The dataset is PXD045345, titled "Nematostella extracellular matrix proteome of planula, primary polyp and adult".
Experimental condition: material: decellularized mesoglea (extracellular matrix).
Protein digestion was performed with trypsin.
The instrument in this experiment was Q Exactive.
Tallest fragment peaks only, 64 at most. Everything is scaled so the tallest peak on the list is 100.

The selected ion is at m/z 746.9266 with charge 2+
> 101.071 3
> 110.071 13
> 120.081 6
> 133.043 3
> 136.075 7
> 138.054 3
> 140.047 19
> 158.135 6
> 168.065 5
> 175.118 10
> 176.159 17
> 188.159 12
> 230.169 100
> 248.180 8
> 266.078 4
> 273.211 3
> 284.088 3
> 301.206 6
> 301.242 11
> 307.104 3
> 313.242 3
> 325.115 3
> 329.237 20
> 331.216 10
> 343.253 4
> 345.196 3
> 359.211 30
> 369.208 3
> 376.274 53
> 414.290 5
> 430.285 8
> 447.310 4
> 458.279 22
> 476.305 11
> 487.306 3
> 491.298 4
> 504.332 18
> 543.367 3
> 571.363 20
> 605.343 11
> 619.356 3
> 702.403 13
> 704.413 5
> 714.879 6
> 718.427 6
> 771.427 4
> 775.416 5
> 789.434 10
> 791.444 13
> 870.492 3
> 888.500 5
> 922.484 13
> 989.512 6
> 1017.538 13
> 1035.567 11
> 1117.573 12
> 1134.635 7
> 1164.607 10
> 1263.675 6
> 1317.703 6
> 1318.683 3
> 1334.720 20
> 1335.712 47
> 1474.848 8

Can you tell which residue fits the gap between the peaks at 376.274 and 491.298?
The gap comes to 115.024. The residue that fits is aspartate (D), residue mass 115.027.

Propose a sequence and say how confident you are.
[TMT6plex]-EVLMSVNDK[TMT6plex] (99%)

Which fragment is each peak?
  230.169 cleaved tag
  331.216 a1
  359.211 b1
  376.274 y1
  430.285 a2
  458.279 b2
  491.298 y2
  543.367 a3
  571.363 b3
  605.343 y3
  702.403 b4
  704.413 y4
  771.427 b5-H2O
  789.434 b5
  791.444 y5
  870.492 b6-H2O
  888.500 b6
  922.484 y6
  1035.567 y7
  1117.573 b8
  1134.635 y8